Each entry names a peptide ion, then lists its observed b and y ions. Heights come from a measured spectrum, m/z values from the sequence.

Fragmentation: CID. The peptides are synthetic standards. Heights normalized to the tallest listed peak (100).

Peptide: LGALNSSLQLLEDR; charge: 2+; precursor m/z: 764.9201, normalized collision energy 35
242.150(9) "b3+" / 290.146(18) "y2+" / 355.234(9) "b4+" / 419.188(56) "y3+" / 469.277(12) "b5+" / 487.269(1) "y8++" / 532.273(65) "y4+" / 556.309(6) "b6+"
587.807(4) "y10++" / 643.341(7) "b7+" / 644.349(19) "y11++" / 645.357(66) "y5+" / 679.867(6) "y12++" / 708.378(11) "y13++" / 756.425(58) "b8+" / 773.415(52) "y6+"
884.484(17) "b9+" / 886.499(49) "y7+" / 973.531(82) "y8+" / 997.568(25) "b10+" / 1060.563(95) "y9+" / 1110.652(29) "b11+" / 1174.606(100) "y10+" / 1239.694(13) "b12+"
1287.690(9) "y11+" / 1354.721(10) "b13+" / 1358.727(1) "y12+" / 1415.749(1) "y13+"

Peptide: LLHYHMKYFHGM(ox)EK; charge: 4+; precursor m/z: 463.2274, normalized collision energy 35
147.113(1) "y1+" / 182.621(1) "b3++" / 212.099(1) "y3++" / 227.175(6) "b2+" / 240.610(1) "y4++" / 255.451(1) "y6+++" / 264.152(1) "b4++" / 265.804(1) "b6+++"
276.155(1) "y2+" / 308.502(1) "b7+++" / 309.139(1) "y5++" / 309.806(1) "y7+++" / 332.682(2) "b5++" / 362.857(1) "b8+++" / 364.234(3) "b3+" / 382.673(2) "y6++"
396.184(5) "y9+++" / 398.202(1) "b6++" / 411.879(1) "b9+++" / 423.191(2) "y3+" / 441.871(8) "y10+++" / 457.566(7) "b10+++" / 476.573(1) "b11+++" / 480.212(6) "y4+"
496.225(13) "y11+++" / 525.585(1) "b12+++" / 527.298(1) "b4+" / 528.253(3) "y8++" / 541.911(100) "y12+++" / 543.781(2) "b8++" / 568.599(8) "b13+++" / 593.773(6) "y9++"
617.271(3) "y5+" / 617.315(3) "b9++" / 662.302(6) "y10++" / 664.357(4) "b5+" / 685.845(1) "b10++" / 714.356(1) "b11++" / 743.834(4) "y11++" / 764.340(1) "y6+"
787.873(1) "b12++" / 795.397(1) "b6+" / 927.403(1) "y7+" / 1055.498(1) "y8+" / 1233.624(1) "b9+"

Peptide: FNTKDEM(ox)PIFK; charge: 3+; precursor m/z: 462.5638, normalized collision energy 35
147.113(4) "y1+" / 204.136(1) "y3++" / 246.134(2) "b4++" / 252.663(16) "y4++" / 262.119(21) "b2+" / 294.181(10) "y2+" / 303.648(3) "b5++" / 326.180(4) "y5++"
363.166(4) "b3+" / 368.169(3) "b6++" / 390.702(4) "y6++" / 407.265(4) "y3+" / 441.687(31) "b7++" / 448.215(10) "y7++" / 490.213(4) "b8++" / 491.261(1) "b4+"
504.318(56) "y4+" / 512.263(12) "y8++" / 546.755(4) "b9++" / 562.786(100) "y9++" / 606.288(6) "b5+" / 619.808(46) "y10++" / 620.289(34) "b10++" / 651.353(5) "y5+"
735.331(3) "b6+" / 780.396(1) "y6+" / 882.366(1) "b7+" / 895.423(4) "y7+" / 979.419(1) "b8+" / 1023.518(1) "y8+" / 1092.503(1) "b9+"